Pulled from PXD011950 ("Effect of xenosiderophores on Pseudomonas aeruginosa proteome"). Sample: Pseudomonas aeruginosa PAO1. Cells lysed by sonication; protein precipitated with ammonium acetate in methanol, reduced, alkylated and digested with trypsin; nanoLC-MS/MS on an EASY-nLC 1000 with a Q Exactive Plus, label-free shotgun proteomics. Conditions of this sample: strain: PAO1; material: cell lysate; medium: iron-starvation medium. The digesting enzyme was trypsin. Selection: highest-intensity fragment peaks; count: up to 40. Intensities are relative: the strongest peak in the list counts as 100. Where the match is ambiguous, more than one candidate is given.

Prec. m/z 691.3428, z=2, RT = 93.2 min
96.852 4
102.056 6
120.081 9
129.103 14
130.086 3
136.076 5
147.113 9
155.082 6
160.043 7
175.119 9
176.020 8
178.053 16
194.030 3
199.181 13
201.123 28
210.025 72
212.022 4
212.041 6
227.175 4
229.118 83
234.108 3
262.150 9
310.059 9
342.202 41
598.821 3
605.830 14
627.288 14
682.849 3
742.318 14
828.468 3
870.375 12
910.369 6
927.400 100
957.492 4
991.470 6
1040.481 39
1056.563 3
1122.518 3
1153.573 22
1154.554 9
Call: VELLGQDCYVSR, 0.99
Formula: C59H96N16O20S
Mass error: +0.2 ppm
Bonds covered: 8 of 11
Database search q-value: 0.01
Protein match: aminomethyltransferase (gcvT2, Q9I140)
Protein positions: 177-188
Residues whose order the peaks leave open: V1-E2, C8-V10
Matched peaks:
- 175.119: y1 +R
- 262.150: y2 +S
- 627.288: y5 +CYV
- 742.318: y6 +D
- 870.375: y7 +Q
- 927.400: y8 +G
- 1040.481: y9 +L
- 1153.573: y10 +L
- 229.118: b2 +VE
- 342.202: b3 +L
- 910.369: y8-NH3
- 201.123: a2
- 199.181: internal-LL-CO
- 227.175: internal-LL
- 102.056: immonium E
- 136.076: immonium Y